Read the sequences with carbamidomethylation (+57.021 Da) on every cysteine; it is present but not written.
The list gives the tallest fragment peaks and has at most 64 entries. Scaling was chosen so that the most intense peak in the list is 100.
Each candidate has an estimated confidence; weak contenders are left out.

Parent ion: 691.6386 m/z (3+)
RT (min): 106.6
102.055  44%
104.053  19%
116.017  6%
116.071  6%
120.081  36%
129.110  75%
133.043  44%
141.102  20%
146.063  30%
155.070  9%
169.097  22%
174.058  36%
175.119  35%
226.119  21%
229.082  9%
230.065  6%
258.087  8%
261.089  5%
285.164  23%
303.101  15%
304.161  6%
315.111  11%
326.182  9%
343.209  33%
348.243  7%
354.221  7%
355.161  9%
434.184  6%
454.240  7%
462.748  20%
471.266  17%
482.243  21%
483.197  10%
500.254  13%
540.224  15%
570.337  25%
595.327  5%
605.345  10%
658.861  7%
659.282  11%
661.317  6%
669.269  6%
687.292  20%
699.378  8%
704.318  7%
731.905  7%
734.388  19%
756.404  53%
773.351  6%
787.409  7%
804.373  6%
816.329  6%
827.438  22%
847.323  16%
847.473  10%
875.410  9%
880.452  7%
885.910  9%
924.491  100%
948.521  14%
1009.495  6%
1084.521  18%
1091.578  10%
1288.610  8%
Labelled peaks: 175.12 y1, 343.21 y3, 471.27 y4, 570.34 y5, 699.38 y6, 756.40 y7, 827.44 y8, 924.49 y9, 462.75 y9^2, 1084.52 y10, 1288.61 y12, 773.35 y14^2, 885.91 y17^2, 174.06 b1, 303.10 b2, 326.18 y3-NH3, 454.24 y4-NH3, 146.06 a1, 141.10 internal PA-CO, 169.10 internal PA, 226.12 internal QP, 315.11 internal GPC, 355.16 internal EPAG, 540.22 internal PAGPCG, 102.06 imm. E, 104.05 imm. M, 120.08 imm. F, 133.04 imm. C(cam)
Best match: [Acetyl]-MEPAGPCGFCPAGEVQPAR
Posterior probability: 99%
Precursor error: +1.2 ppm; Backbone bonds with an ion: 13 of 18; Protein: Zinc finger HIT domain-containing protein 2 (ZNHIT2, Q9UHR6); Position in protein: 1-19; Protein's organism: Homo sapiens

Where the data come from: This sample is of Homo sapiens origin. Sample conditions: material: cells; extract: N-terminal peptide enrichment; fraction: high-pH reversed-phase fraction 04. The digesting enzyme was trypsin. Peptides were fragmented with HCD and the spectra were recorded on Q Exactive.